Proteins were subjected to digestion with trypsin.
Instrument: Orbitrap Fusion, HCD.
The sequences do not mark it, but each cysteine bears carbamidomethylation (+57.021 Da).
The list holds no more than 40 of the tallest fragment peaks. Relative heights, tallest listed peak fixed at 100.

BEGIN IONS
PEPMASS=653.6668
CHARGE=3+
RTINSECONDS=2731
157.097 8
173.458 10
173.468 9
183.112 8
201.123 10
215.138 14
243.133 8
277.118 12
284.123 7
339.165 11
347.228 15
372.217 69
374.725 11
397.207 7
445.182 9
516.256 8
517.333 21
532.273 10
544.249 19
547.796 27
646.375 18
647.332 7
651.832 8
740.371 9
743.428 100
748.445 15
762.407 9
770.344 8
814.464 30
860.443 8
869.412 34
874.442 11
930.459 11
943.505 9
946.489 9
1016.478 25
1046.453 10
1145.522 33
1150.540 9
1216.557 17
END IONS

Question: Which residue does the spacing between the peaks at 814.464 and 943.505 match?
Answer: With a residue mass of 129.043, glutamate (E) matches the gap of 129.041.

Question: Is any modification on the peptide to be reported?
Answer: No, none.

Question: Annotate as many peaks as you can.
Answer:
  347.228 y3 +TVK
  517.333 y5 +GI
  646.375 y6 +E
  743.428 y7 +P
  372.217 y7++
  814.464 y8 +A
  943.505 y9 +E
  930.459 y17++
  157.097 b2 +VG
  544.249 b5 +YSH
  740.371 b7 +PV
  869.412 b8 +E
  1016.478 b9 +F
  1145.522 b10 +E
  1216.557 b11 +A
  516.256 a5
  183.112 internal-TV-H2O
  201.123 internal-TV
  215.138 internal-IT
  277.118 internal-EF
  284.123 internal-PEG
  397.207 internal-PEGI
  445.182 internal-GYSH

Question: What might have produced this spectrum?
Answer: {"VGYSHPVEFEAPEGITVK": "99%"}

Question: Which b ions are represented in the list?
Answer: b2, b5, b7, b8, b9, b10 and b11.

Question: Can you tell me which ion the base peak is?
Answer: Peak m/z 743.428 -> y7: the last 7 residues (PEGITVK), charge 1+.

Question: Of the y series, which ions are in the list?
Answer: y3, y5, y6, y7, y8, y9 and y17.